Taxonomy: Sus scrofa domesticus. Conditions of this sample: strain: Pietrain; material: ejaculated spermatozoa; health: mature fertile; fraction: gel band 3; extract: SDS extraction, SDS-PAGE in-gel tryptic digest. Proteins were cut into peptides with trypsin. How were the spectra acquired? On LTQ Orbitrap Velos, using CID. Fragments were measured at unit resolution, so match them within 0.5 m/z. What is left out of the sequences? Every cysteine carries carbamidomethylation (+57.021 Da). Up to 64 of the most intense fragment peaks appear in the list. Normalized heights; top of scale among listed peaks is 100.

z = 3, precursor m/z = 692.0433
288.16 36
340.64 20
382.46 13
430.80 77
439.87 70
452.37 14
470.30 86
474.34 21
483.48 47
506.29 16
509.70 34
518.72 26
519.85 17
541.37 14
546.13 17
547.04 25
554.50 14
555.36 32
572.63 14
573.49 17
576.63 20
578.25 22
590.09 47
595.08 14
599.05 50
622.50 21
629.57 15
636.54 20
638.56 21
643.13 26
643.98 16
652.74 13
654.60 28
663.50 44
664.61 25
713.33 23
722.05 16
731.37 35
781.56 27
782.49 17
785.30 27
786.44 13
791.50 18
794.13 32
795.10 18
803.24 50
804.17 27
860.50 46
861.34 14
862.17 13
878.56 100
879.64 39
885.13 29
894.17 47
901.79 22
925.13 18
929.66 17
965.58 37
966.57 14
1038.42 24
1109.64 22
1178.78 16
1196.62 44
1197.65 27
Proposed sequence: ESVEKSAPPLASPTPIPTPR - 0.99
Modifications: none
Chemical formula: C92H152N24O30
Theoretical neutral mass: 2073.1106 Da
Error: -1.2 ppm
Share of listed intensity explained: 47%
Residues the ladder does not order: E1-S2, V3-A7, P8-L10, T14-I16, P17-R20
Identified fragments:
288.16 36 a3+
340.64 20 ?
382.46 13 ?
430.80 77 ?
439.87 70 y8++
452.37 14 ?
470.30 86 y4+
474.34 21 ?
483.48 47 y9++
506.29 16 ?
509.70 34 ?
518.72 26 y10++
519.85 17 ?
541.37 14 ?
546.13 17 ?
547.04 25 ?
554.50 14 ?
555.36 32 b11++
572.63 14 ?
573.49 17 ?
576.63 20 ?
578.25 22 ?
590.09 47 ?
595.08 14 ?
599.05 50 b12++
622.50 21 ?
629.57 15 ?
636.54 20 ?
638.56 21 b13-H2O++
643.13 26 ?
643.98 16 ?
652.74 13 ?
654.60 28 ?
663.50 44 ?
664.61 25 ?
713.33 23 b7-H2O+
722.05 16 ?
731.37 35 b7+
781.56 27 y7+
782.49 17 y7+ isotope
785.30 27 ?
786.44 13 ?
791.50 18 ?
794.13 32 b16-H2O++
795.10 18 ?
803.24 50 b16++
804.17 27 ?
860.50 46 ?
861.34 14 ?
862.17 13 ?
878.56 100 y8+
879.64 39 y8+ isotope
885.13 29 ?
894.17 47 ?
901.79 22 ?
925.13 18 ?
929.66 17 y18++
965.58 37 y9+
966.57 14 y9+ isotope
1038.42 24 ?
1109.64 22 b11+
1178.78 16 ?
1196.62 44 b12+
1197.65 27 b12+ isotope